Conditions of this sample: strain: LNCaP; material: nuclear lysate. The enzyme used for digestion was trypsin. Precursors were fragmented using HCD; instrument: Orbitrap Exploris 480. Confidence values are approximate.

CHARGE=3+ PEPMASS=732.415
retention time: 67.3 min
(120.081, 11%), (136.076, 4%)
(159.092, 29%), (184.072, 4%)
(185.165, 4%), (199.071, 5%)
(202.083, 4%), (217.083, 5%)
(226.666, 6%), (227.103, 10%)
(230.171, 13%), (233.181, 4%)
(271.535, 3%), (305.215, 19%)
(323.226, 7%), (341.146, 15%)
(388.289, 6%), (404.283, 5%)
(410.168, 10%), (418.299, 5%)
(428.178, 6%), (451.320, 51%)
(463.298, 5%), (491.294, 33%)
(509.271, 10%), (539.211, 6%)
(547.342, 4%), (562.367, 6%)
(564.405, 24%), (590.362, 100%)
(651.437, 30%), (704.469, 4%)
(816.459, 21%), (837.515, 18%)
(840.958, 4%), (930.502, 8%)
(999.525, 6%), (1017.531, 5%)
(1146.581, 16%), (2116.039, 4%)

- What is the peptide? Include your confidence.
  - (tmtpro)-WVPENSEIVWSIK(tmtpro) - very high, 99%

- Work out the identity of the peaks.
  159.092 is W immonium | 184.072 is int(NS-H2O) | 199.071 is int(SE-H2O) | 202.083 is int(NS) | 217.083 is int(SE) | 227.103 is int(PE) | 305.215 is whole tag | 341.146 is int(PEN) | 428.178 is int(PENS) | 451.320 is y1 | 463.298 is a1 | 491.294 is b1 | 562.367 is a2 | 564.405 is y2 | 590.362 is b2 | 651.437 is y3 | 816.459 is b4 | 837.515 is y4 | 930.502 is b5 | 999.525 is b6-H2O | 1017.531 is b6 | 1146.581 is b7